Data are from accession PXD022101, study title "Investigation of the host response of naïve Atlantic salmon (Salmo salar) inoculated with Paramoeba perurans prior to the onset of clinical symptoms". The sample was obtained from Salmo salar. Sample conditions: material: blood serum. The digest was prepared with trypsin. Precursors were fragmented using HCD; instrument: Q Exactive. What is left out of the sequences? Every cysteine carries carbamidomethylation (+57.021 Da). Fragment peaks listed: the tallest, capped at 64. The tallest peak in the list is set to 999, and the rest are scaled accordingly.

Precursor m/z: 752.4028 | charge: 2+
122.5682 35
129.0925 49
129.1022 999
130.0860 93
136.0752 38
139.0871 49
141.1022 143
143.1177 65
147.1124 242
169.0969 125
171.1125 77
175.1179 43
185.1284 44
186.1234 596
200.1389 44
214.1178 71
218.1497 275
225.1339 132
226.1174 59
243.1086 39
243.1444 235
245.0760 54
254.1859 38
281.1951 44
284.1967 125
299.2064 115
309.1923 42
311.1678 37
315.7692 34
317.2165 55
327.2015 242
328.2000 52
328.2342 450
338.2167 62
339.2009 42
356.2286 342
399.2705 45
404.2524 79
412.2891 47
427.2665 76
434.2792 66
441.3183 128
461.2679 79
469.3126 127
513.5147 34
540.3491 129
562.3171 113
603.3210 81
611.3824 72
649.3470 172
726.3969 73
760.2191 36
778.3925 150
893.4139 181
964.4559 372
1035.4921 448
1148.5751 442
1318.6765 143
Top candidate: GKGILAADESTGSVAK
Confidence: high, 99%
Modified residues: none | Monoisotopic mass: 1502.7940 Da | Intensity explained: 83% | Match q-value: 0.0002 | Order taken from the database: G1-K2
Peak assignments: 129.1022 is y1-H2O | 130.0860 is y1-NH3 | 143.1177 is internal GI-CO | 147.1124 is y1 | 169.0969 is b2-NH3 | 171.1125 is internal GI | 185.1284 is internal LA | 186.1234 is b2 | 200.1389 is y2-H2O | 218.1497 is y2 | 225.1339 is b3-H2O | 226.1174 is b3-NH3 | 243.1444 is b3 | 245.0760 is internal DE | 284.1967 is internal GIL | 299.2064 is y3-H2O | 317.2165 is y3 | 328.2342 is a4 | 338.2167 is b4-H2O | 339.2009 is b4-NH3 | 356.2286 is b4 | 404.2524 is y4 | 412.2891 is internal KGIL | 441.3183 is a5 | 461.2679 is y5 | 469.3126 is b5 | 540.3491 is b6 | 562.3171 is y6 | 611.3824 is b7 | 649.3470 is y7 | 778.3925 is y8 | 893.4139 is y9 | 964.4559 is y10 | 1035.4921 is y11 | 1148.5751 is y12 | 1318.6765 is y14